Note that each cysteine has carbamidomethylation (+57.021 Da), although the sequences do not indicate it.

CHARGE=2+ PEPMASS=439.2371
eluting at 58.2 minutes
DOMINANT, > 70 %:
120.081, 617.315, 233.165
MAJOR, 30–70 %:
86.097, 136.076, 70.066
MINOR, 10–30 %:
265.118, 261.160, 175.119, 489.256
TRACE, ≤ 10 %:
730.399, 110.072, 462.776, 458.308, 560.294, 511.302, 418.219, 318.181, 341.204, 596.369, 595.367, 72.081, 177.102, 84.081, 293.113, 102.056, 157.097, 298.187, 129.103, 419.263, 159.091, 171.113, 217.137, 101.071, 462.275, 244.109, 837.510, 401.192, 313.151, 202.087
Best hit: FLGAAGWR (about even, 60%); else FIGAAGWR (less likely, 35%)
The sequence fits with Ile and with Leu.
Peak annotations (best match):
175.119: y(1)
418.219: y(3)
489.256: y(4)
560.294: y(5)
617.315: y(6)
730.399: y(7)
261.160: b(2)
318.181: b(3)
401.192: y(3)-NH3
233.165: a(2)
171.113: internal-LG
244.109: internal-GW
86.097: immonium L/I
120.081: immonium F
159.091: immonium W

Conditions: The sample derives from Methylocystis hydrogenophila. Conditions of this sample: strain: SC2; material: cells. Protease for the digest: trypsin. Recorded on Q Exactive.